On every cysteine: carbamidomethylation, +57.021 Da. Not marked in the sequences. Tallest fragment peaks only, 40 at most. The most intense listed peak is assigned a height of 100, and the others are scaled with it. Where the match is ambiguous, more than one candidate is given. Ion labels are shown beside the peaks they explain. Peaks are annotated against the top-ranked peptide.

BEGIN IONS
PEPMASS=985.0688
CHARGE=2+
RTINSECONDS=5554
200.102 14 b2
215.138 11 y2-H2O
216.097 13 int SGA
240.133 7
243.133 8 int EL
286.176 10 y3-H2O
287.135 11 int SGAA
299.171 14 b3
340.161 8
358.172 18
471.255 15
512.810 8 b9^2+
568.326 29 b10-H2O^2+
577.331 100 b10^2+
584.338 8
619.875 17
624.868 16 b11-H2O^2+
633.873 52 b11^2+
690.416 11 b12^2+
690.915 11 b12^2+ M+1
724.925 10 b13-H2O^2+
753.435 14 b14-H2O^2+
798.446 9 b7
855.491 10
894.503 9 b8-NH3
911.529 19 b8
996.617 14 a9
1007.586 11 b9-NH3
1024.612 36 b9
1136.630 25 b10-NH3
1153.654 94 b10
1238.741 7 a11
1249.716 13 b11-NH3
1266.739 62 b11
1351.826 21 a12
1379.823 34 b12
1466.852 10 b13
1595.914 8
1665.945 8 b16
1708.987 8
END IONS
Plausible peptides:
1. QAVITRELIEIISGAAALT (0.99)
Formula: C87H153N23O28
Monoisotopic mass: 1968.1255 Da
Bond coverage: 10 of 18
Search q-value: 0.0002
Neutral mass: 1968.123 Da

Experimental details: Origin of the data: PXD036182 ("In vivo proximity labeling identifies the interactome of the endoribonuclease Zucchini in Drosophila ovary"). The sample derives from Drosophila melanogaster. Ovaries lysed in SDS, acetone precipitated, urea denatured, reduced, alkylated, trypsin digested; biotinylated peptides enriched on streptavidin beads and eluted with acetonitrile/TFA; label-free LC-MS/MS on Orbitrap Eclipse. Recorded for this sample: material: ovary; extract: streptavidin-enriched biotinylated peptides. Proteolysis was carried out with trypsin. The measurements used Orbitrap Eclipse as the mass spectrometer and HCD for fragmentation.